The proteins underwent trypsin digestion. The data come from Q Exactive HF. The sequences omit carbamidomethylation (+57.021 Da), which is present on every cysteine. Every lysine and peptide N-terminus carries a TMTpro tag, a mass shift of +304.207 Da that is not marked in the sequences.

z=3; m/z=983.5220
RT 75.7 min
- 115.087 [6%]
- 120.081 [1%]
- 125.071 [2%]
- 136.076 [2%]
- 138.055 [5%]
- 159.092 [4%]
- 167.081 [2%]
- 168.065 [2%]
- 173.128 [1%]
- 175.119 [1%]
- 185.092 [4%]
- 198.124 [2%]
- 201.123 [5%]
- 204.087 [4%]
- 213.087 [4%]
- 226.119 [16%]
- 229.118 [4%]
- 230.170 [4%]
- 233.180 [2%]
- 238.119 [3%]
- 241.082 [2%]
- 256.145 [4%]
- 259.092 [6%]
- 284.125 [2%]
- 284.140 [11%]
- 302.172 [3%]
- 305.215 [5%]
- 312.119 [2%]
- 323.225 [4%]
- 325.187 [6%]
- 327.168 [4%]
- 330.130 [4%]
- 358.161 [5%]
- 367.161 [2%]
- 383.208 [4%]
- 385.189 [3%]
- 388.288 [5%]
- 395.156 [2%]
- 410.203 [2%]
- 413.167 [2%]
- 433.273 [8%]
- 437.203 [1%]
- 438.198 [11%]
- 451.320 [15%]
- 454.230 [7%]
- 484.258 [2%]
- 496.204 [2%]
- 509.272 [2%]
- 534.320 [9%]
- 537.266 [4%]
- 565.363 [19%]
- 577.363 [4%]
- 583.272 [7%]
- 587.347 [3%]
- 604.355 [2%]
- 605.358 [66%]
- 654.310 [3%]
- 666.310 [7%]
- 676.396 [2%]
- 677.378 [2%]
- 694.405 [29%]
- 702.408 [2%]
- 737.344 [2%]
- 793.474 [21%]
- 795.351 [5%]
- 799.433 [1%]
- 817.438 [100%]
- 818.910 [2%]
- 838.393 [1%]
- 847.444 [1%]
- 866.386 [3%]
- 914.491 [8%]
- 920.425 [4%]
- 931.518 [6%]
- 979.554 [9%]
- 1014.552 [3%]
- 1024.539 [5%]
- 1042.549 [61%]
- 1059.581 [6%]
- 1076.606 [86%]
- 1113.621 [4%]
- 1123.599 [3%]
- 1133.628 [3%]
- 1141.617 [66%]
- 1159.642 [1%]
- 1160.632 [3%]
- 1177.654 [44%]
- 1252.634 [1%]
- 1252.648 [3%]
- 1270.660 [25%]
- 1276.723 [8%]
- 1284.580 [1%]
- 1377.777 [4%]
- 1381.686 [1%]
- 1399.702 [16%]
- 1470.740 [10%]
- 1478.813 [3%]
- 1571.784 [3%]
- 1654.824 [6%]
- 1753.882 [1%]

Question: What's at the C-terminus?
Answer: Lysine, symbol K.

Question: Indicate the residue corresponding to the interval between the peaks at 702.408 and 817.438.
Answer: Here the gap is 115.030, a match for aspartate (D) with its residue mass of 115.027.

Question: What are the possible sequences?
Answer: QTAPDPQVEEATTVTPWVENK
Certainty: 0.99

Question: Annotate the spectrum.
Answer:
451.320: y1
565.363: y2
694.405: y3
793.474: y4
979.554: y5
1076.606: y6
1177.654: y7
1276.723: y8
1377.777: y9
1478.813: y10
433.273: b1
534.320: b2
605.358: b3
702.408: b4
817.438: b5
914.491: b6
1042.549: b7
1141.617: b8
1270.660: b9
1399.702: b10
1470.740: b11
1571.784: b12
676.396: y3-H2O
677.378: y3-NH3
1059.581: y6-NH3
1159.642: y7-H2O
1160.632: y7-NH3
587.347: b3-H2O
799.433: b5-H2O
1024.539: b7-H2O
1123.599: b8-H2O
1252.648: b9-H2O
1381.686: b10-H2O
1654.824: b13-H2O
1753.882: b14-H2O
577.363: a3
1014.552: a7
1113.621: a8
173.128: TV-CO internal
185.092: PD-CO internal
198.124: PQ-CO internal
201.123: TV internal
213.087: PD internal
226.119: PQ internal
229.118: VE internal
241.082: EE-H2O internal
256.145: PW-CO internal
259.092: EE internal
284.125: APD internal
284.140: PW internal
302.172: TTV internal
312.119: EEA-H2O internal
325.187: PQV internal
330.130: EEA internal
358.161: VEE internal
383.208: PWV internal
385.189: TPW internal
438.198: PDPQ internal
454.230: PQVE internal
484.258: VTPW internal
537.266: PDPQV internal
583.272: PQVEE internal
654.310: PQVEEA internal
666.310: PDPQVE internal
159.092: immonium W
305.215: cleaved tag

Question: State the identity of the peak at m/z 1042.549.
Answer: m/z 1042.549 corresponds to b7, i.e. the first 7 residues (QTAPDPQ), charge 1+.

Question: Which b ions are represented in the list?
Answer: b1, b2, b3, b4, b5, b6, b7, b8, b9, b10, b11 and b12.